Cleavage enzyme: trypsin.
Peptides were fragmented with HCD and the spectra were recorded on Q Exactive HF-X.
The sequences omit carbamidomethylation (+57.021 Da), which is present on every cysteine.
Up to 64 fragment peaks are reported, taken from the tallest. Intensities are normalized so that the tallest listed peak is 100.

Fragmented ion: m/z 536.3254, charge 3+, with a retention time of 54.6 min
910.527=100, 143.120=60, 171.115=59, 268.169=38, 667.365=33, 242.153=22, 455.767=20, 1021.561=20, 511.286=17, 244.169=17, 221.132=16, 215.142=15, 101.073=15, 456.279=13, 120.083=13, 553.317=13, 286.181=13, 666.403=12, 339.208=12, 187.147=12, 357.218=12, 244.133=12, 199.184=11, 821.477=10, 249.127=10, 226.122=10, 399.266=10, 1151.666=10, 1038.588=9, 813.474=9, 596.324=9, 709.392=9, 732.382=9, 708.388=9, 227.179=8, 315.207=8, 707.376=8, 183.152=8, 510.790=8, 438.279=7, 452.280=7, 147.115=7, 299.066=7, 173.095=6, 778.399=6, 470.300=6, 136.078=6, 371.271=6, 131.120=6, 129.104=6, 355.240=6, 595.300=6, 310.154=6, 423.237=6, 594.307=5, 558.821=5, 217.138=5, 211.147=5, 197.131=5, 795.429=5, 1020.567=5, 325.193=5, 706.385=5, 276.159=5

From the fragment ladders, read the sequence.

Converting the precursor at m/z 536.3254 (3+) to neutral mass gives 1605.954 Da.

y ions in order from the C-terminus, measured from water plus a proton (19.018):
y1 147.115: +128.097 = K
y2 244.169: +97.054 = P
y3 315.207: +71.038 = A
y5 553.317: +238.110 = possibly H + T (order not shown)
y6 666.403: +113.086 = L/I
y7 813.474: +147.071 = F
y8 910.527: +97.053 = P
y9 1038.588: +128.061 = Q
y10 1151.666: +113.078 = L/I
Gap from the last y ion to MH+: 455.30 = a gap, left open

We read the b series from the N-terminus, starting from a proton (1.007):
b2 171.115: +170.108 = possibly A + V, or G + L/I (order not shown)
b3 242.153: +71.038 = A

Given the precursor mass, the b ion at 242.153 and the y ion at 1151.666 break bonds that are 214.15 apart: possibly L/I + T (order not shown)

That gives {170.108}A{214.15}LQPFL{238.110}APK; these steps do not settle the rest. Any L could be I.

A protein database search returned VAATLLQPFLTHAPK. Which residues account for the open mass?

170.108 = VA (calculated 170.106)
214.15 = TL (calculated 214.132)
238.110 = TH (calculated 238.107)
Total: 1605.924 Da calculated, 1605.954 Da from the precursor.

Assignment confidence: 0.99
Fragment ions:
ion	m/z
imm(Q)	101.07
imm(F)	120.08
y1-H2O	129.10
a2	143.12
y1	147.12
b2	171.12
int AT	173.10
int TL-CO	187.15
int TL-H2O	197.13
int LL-CO	199.18
int TL	215.14
int QP	226.12
int LL	227.18
b3	242.15
int AAT	244.13
y2	244.17
int ATL-H2O	268.17
int ATL	286.18
int THA	310.15
y3	315.21
b4-H2O	325.19
int LQP	339.21
int LLQ	355.24
int AATL	357.22
int ATLL	399.27
b5-H2O	438.28
y8^2+	455.77
y9-H2O^2+	510.79
y9-NH3^2+	511.29
y5	553.32
int PFLTH	596.32
y6	666.40
int PFLTHA	667.37
y7	813.47
y8	910.53
y9-NH3	1021.56
y9	1038.59
y10	1151.67